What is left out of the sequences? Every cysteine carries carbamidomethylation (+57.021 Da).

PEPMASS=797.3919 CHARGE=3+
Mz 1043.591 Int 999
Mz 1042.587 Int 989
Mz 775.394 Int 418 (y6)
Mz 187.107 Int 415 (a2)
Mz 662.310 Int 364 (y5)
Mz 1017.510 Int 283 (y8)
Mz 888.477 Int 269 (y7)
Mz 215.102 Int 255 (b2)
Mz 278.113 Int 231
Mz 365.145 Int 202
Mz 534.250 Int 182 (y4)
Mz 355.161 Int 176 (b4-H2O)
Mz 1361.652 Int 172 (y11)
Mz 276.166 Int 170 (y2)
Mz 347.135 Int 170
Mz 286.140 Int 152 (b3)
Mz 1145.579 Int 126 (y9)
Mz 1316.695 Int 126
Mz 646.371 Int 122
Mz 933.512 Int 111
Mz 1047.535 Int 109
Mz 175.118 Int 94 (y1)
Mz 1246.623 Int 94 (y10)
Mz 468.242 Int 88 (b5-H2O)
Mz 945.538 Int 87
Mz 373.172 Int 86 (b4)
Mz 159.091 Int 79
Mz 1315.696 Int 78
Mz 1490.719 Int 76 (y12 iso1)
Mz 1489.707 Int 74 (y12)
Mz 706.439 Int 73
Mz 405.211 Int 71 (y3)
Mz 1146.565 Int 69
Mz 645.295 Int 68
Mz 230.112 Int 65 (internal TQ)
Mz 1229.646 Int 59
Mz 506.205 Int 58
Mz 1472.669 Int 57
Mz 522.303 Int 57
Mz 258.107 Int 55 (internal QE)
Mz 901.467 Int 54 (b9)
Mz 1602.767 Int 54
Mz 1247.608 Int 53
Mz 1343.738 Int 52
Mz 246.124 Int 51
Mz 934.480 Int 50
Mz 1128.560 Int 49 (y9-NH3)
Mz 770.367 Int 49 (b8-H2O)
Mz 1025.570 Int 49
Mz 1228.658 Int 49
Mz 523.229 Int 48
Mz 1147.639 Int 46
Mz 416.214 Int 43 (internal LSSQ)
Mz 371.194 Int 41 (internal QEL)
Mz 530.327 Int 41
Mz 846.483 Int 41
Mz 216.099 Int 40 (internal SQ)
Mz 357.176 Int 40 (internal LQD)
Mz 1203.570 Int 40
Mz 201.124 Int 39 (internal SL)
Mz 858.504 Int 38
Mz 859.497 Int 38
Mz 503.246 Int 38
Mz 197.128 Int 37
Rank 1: DVASLSSQLQDTQELLQEETR (99%)
Modifications: none | Molecular formula: C98H164N28O41 | Error: -2.9 ppm | Share of listed intensity explained: 47% | Cleavages seen: 15 of 20 | Species: Homo sapiens | Observed mass: 2389.154 Da | Residues the ladder does not order: D1-V2, L5-L9

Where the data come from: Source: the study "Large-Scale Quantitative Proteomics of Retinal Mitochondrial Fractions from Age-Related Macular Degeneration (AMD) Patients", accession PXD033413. Taxon: Homo sapiens. Conditions of this sample: material: retinal pigment epithelium, organelle-enriched fraction; clinical group: no AMD (Minnesota Grading System stage 1). The sample was digested using trypsin. The peptides were measured on Orbitrap Fusion Lumos.